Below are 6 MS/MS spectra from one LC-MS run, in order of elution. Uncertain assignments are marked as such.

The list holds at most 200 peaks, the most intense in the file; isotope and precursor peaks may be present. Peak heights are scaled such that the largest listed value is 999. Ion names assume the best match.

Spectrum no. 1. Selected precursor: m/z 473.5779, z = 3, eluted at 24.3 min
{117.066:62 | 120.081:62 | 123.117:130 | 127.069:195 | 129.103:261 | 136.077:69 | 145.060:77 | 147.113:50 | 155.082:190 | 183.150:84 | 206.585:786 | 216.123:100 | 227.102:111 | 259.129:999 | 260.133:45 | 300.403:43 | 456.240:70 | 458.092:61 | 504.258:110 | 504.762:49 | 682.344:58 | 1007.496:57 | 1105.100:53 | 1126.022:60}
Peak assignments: y1 +K at 147.113, y5 at 682.344, y8 +PEV at 1007.496, y8^2 at 504.258, b2 +GS at 145.060, y1-H2O at 129.103, y2-NH3 at 259.129, a2 at 117.066, int. GP at 155.082, int. PE at 227.102, immonium Y at 136.077, y2-NH3 iso1 at 260.133, y8^2 iso1 at 504.762
Top candidate: GSGPLPEVYDKEK, 90%
PTMs: none; Elemental formula: C63H99N15O22; Species: Pyrococcus furiosus

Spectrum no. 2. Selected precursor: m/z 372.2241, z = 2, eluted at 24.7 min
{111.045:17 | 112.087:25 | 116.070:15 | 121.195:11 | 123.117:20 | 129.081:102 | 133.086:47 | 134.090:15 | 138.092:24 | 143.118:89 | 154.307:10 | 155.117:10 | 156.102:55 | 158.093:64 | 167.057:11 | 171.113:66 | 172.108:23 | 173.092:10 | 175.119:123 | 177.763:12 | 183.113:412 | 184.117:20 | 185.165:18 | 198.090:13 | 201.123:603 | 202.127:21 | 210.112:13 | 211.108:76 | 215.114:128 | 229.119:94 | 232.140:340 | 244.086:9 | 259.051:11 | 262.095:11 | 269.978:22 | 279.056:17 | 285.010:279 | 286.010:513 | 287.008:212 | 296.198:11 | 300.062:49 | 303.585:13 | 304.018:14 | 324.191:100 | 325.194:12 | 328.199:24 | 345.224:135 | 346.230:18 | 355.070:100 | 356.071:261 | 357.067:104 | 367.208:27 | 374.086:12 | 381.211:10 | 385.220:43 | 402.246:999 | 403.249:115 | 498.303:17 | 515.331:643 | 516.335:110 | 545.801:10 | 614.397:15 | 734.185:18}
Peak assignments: y1 +R at 175.119, y2 +G at 232.140, y3 +I at 345.224, y4 +G at 402.246, y5 +L at 515.331, y6 +V at 614.397, b2 +EV at 229.119, y1-NH3 at 158.093, y2-NH3 at 215.114, y3-NH3 at 328.199, y4-NH3 at 385.220, y5-NH3 at 498.303, b2-H2O at 211.108, b3-H2O at 324.191, b4-H2O at 381.211, a2 at 201.123, int. LG-CO at 143.118, int. LG at 171.113, immonium R-NH3 at 112.087, a2 iso1 at 202.127, b3-H2O iso1 at 325.194, y3 iso1 at 346.230, y4 iso1 at 403.249, y5 iso1 at 516.335
Top candidate: EVLGIGR, 99%
PTMs: none; Elemental formula: C32H58N10O10; Species: Pyrococcus furiosus

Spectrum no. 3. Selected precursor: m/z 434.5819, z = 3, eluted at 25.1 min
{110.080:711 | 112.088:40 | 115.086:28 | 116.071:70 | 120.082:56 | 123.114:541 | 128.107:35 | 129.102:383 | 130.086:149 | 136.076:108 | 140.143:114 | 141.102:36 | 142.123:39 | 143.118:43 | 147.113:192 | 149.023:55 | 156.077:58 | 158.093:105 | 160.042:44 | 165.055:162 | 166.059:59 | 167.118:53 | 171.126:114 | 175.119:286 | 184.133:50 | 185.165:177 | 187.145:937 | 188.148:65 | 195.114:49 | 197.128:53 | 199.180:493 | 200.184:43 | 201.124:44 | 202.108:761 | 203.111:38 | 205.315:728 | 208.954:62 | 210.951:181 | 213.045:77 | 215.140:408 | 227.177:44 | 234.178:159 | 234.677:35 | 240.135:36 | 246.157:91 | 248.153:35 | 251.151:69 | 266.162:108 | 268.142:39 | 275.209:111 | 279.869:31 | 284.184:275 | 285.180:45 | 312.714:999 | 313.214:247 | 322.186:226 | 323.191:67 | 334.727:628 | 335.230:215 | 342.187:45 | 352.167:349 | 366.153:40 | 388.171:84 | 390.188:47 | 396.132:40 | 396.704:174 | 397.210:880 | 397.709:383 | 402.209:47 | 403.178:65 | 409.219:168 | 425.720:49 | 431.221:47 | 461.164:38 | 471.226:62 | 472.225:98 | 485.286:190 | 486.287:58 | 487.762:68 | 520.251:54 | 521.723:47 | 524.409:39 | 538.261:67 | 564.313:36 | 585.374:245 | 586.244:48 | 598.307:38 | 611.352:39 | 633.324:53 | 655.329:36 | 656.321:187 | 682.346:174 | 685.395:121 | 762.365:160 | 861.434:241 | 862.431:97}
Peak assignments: y1 +K at 147.113, y2 +K at 275.209, y5 +NDE at 633.324, y6 +E at 762.365, y7 +V at 861.434, y7^2 at 431.221, y8^2 +L at 487.762, b2 +LI at 227.177, y1-H2O at 129.102, y1-NH3 at 130.086, a2 at 199.180, a2 iso1 at 200.184, y7 iso1 at 862.431
Top candidate: LITLVENDEKK, 90%
PTMs: none; Elemental formula: C57H100N14O20; Species: Pyrococcus furiosus

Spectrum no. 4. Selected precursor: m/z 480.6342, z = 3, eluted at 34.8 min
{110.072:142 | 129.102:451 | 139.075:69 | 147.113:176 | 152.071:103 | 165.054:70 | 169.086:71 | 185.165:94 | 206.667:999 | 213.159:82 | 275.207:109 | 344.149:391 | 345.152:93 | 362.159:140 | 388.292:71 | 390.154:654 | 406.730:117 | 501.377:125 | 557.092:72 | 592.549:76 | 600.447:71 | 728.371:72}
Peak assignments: none
Top candidate: unassigned

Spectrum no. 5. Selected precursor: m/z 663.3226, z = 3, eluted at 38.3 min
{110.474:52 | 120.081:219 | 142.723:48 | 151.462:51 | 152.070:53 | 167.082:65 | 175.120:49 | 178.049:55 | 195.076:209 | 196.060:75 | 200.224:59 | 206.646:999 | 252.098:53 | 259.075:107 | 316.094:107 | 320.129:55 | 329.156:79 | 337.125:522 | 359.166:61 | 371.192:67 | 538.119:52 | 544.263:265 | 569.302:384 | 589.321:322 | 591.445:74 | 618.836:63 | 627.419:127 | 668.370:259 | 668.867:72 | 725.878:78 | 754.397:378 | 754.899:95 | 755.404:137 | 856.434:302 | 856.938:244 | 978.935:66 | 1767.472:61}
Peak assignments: y1 +R at 175.120, y9^2 at 569.302, y10^2 +V at 618.836, y11^2 +V at 668.370, y12^2 +D at 725.878, y13^2 +G at 754.397, y15^2 +GF at 856.434, b2-H2O at 259.075, b3-H2O at 316.094, int. GDVV at 371.192, immonium F at 120.081, y11^2 iso1 at 668.867, y13^2 iso1 at 754.899, y13^2 iso2 at 755.404, y15^2 iso1 at 856.938
Top candidate: EM[Oxidation]GFGDVVVLSYETNRR, 90%
PTMs: oxidation on M2; Elemental formula: C85H134N24O29S; Species: Pyrococcus furiosus

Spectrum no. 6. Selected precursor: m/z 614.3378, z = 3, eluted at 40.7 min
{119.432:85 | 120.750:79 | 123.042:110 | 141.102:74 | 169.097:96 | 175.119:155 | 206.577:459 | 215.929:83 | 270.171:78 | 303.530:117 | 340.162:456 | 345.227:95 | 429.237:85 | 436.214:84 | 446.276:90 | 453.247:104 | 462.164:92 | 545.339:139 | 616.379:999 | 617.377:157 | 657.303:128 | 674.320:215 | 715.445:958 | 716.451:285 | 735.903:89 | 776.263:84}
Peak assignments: y1 +R at 175.119, y3 +GL at 345.227, y4 +T at 446.276, y5 +V at 545.339, y6 +A at 616.379, y7 +V at 715.445, b6 at 674.320, b6-NH3 at 657.303, int. PA-CO at 141.102, int. PA at 169.097, int. PAGN at 340.162, int. PAGNI at 453.247, int. NM[Oxidation]EA at 462.164, y6 iso1 at 617.377, y7 iso1 at 716.451
Top candidate: INM[Oxidation]EAVPAGNIVAVTGLR, 90%
PTMs: oxidation on M3; Elemental formula: C79H137N23O25S

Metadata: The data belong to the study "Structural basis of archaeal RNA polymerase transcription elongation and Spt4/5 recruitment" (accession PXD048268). Source organism: Pyrococcus furiosus. Sample conditions: strain: HisOnly; material: His-tag affinity eluate from cell lysate; genotype: plasmid expressing 6xHis-tag only; treatment: pulldown bait: His-tag only (control); time: 12 hours growth; medium: half-strength SME with yeast extract, peptone, pyruvate; setting: 95 °C, anaerobic. Proteolysis was carried out with trypsin. Spectra from Q Exactive HF.